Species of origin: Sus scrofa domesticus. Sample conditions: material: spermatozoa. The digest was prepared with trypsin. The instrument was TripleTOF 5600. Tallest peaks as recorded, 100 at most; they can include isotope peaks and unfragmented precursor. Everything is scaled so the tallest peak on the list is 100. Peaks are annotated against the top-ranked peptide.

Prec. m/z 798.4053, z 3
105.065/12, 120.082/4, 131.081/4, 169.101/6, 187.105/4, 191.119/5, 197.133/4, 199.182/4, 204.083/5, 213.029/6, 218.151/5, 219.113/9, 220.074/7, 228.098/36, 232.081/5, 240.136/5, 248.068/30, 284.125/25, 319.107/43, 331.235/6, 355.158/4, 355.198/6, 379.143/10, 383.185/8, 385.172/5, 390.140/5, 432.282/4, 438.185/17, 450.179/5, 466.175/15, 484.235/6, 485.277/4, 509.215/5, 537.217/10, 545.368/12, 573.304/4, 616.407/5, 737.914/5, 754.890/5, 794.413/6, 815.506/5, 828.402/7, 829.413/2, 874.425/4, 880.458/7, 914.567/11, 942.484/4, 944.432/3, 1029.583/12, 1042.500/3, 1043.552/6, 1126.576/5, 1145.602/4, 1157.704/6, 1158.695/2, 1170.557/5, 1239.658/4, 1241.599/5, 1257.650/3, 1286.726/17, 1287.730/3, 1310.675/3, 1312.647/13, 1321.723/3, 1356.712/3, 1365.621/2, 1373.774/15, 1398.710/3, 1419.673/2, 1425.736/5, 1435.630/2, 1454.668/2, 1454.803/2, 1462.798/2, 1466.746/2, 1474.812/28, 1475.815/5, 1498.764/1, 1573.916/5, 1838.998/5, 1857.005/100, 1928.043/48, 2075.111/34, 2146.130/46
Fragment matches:
  218.151 y2+
  331.235 y3+
  432.282 y4+
  545.368 y5+
  616.407 y6+
  815.506 y8+
  914.567 y9+
  1029.583 y10+
  1157.704 y11+
  1286.726 y12+
  1373.774 y13+
  1474.812 y14+
  737.914 y14++
  1573.916 y15+
  1857.005 y18+
  1928.043 y19+
  2075.111 y20+
  2146.130 y21+
  248.068 b2+
  319.107 b3+
  466.175 b4+
  537.217 b5+
  1356.712 y13-NH3+
  1838.998 y18-H2O+
  220.074 a2+
  438.185 a4+
  191.119 internal-AF-CO
  219.113 internal-AF
  240.136 internal-APA
  284.125 internal-PAD
  379.143 internal-C[Carbamidomethyl]AF
  450.179 internal-C[Carbamidomethyl]AFA
  120.082 imm. F
  1287.730 y12+ isotope
  1475.815 y14+ isotope
ID: SC[Carbamidomethyl]AFAPADVTSEKDVQAALTLAK
Conf.: confident
Formula: C103H169N27O36S | Calculated mass: 2392.1944 Da | Share of listed intensity explained: 69% | From protein: 3-hydroxyacyl-CoA dehydrogenase type-2 (HSD17B10, A0A8D1WB63) | Taxon: Sus scrofa